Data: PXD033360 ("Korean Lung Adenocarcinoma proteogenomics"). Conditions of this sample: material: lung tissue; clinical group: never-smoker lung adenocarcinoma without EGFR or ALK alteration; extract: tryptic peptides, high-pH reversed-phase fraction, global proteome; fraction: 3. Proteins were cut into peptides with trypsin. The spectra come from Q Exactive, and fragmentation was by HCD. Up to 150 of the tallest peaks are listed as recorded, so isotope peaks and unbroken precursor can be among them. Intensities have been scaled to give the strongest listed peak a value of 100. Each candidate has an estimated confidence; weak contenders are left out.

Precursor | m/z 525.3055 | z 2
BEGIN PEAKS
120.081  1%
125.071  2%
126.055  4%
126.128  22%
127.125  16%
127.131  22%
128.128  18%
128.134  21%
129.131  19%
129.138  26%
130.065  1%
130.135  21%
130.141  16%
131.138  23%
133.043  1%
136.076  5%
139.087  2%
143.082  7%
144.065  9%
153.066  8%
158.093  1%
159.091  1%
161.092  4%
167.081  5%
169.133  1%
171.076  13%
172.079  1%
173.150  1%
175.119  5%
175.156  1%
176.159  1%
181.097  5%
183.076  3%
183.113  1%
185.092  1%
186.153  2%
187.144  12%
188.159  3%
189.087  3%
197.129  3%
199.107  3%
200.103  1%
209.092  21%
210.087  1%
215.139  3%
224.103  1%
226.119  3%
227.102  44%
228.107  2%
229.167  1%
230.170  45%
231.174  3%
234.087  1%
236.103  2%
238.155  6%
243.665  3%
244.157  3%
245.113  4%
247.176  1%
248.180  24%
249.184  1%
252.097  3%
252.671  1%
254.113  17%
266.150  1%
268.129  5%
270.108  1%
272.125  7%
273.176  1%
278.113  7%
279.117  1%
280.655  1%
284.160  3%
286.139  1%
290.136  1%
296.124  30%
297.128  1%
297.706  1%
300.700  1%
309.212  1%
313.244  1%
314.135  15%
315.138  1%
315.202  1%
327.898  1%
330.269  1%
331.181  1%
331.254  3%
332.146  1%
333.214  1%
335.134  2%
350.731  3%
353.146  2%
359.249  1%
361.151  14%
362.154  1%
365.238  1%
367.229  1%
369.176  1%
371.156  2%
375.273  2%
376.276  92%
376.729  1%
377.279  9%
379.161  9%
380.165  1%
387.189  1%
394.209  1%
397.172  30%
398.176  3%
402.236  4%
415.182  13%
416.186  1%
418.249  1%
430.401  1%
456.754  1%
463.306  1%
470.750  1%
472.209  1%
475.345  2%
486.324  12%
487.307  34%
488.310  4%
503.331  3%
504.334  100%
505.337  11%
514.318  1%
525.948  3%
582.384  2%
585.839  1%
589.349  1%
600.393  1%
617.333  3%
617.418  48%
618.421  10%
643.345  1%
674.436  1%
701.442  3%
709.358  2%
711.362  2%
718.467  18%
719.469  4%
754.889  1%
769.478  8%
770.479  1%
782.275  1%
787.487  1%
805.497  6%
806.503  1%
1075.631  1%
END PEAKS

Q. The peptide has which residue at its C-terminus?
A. The residue is lysine (K).

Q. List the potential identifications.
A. (+42.01)-TTSTLQK(+229.16), probability 0.99

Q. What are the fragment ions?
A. [(376.276, "y1"), (504.334, "y2"), (617.418, "y3"), (718.467, "y4"), (805.497, "y5"), (144.065, "b1"), (245.113, "b2"), (332.146, "b3"), (359.249, "y1-NH3"), (486.324, "y2-H2O"), (487.307, "y2-NH3"), (600.393, "y3-NH3"), (701.442, "y4-NH3"), (350.731, "y4-H2O++"), (787.487, "y5-H2O"), (227.102, "b2-H2O"), (314.135, "b3-H2O"), (415.182, "b4-H2O"), (161.092, "internal TS-CO"), (171.076, "internal TS-H2O"), (187.144, "internal TL-CO"), (189.087, "internal TS"), (197.129, "internal TL-H2O"), (215.139, "internal TL"), (272.125, "internal TST-H2O"), (290.136, "internal TST"), (230.170, "whole tag"), (126.128, "reporter"), (127.125, "reporter"), (127.131, "reporter"), (128.128, "reporter"), (128.134, "reporter"), (129.131, "reporter"), (129.138, "reporter"), (130.135, "reporter"), (130.141, "reporter"), (131.138, "reporter"), (172.079, "internal TS-H2O isotope"), (228.107, "b2-H2O isotope"), (231.174, "whole tag isotope"), (315.138, "b3-H2O isotope"), (377.279, "y1 isotope"), (416.186, "b4-H2O isotope"), (488.310, "y2-NH3 isotope"), (505.337, "y2 isotope"), (618.421, "y3 isotope"), (719.469, "y4 isotope"), (806.503, "y5 isotope")]

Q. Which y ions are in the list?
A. y1, y2, y3, y4 and y5.

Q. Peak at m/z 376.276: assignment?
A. Ion y1 is the peak at m/z 376.276: the last residue (K), charge 1+.